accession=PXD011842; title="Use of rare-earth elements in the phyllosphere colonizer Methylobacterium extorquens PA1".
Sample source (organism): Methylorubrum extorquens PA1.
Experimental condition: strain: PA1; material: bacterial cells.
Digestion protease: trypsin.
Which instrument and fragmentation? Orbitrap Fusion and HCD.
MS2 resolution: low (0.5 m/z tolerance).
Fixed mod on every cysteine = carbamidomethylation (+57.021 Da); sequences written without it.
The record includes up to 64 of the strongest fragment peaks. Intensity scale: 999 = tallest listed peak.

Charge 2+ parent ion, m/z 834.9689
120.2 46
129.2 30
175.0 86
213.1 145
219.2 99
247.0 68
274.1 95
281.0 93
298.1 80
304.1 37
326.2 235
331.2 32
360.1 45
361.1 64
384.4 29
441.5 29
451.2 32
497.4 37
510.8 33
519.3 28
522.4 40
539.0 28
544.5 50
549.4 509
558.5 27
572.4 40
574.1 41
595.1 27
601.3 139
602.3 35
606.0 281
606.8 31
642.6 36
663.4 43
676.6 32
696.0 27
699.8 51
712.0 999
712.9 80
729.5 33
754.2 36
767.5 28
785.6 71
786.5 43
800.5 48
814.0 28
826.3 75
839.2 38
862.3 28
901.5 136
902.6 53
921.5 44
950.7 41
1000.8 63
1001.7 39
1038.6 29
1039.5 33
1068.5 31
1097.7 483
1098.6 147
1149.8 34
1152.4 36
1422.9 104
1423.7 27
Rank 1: VFPDLPVTAKPTEVR
Confidence in the match: secure
Mods: none | Chemical formula: C77H125N19O22 | Monoisotopic mass: 1667.9247 Da | Error: -0.8 ppm | Explained intensity: 69% | Precursor neutral mass: 1667.923 Da
Fragment assignments:
120.2 46 immonium F
129.2 30 unknown
175.0 86 y1+
213.1 145 unknown
219.2 99 a2+
247.0 68 b2+
274.1 95 y2+
281.0 93 unknown
298.1 80 unknown
304.1 37 unknown
326.2 235 b3-H2O+
331.2 32 unknown
360.1 45 unknown
361.1 64 unknown
384.4 29 unknown
441.5 29 unknown
451.2 32 unknown
497.4 37 unknown
510.8 33 unknown
519.3 28 unknown
522.4 40 unknown
539.0 28 unknown
544.5 50 a5+
549.4 509 y10++
558.5 27 unknown
572.4 40 b5+
574.1 41 unknown
595.1 27 unknown
601.3 139 y5+
602.3 35 y5+ isotope
606.0 281 y11++
606.8 31 unknown
642.6 36 unknown
663.4 43 y12++
676.6 32 unknown
696.0 27 unknown
699.8 51 unknown
712.0 999 y13++
712.9 80 unknown
729.5 33 y6+
754.2 36 unknown
767.5 28 unknown
785.6 71 y14++
786.5 43 unknown
800.5 48 y7+
814.0 28 unknown
826.3 75 unknown
839.2 38 unknown
862.3 28 unknown
901.5 136 y8+
902.6 53 y8+ isotope
921.5 44 unknown
950.7 41 unknown
1000.8 63 unknown
1001.7 39 unknown
1038.6 29 unknown
1039.5 33 unknown
1068.5 31 b10+
1097.7 483 y10+
1098.6 147 y10+ isotope
1149.8 34 unknown
1152.4 36 unknown
1422.9 104 y13+
1423.7 27 unknown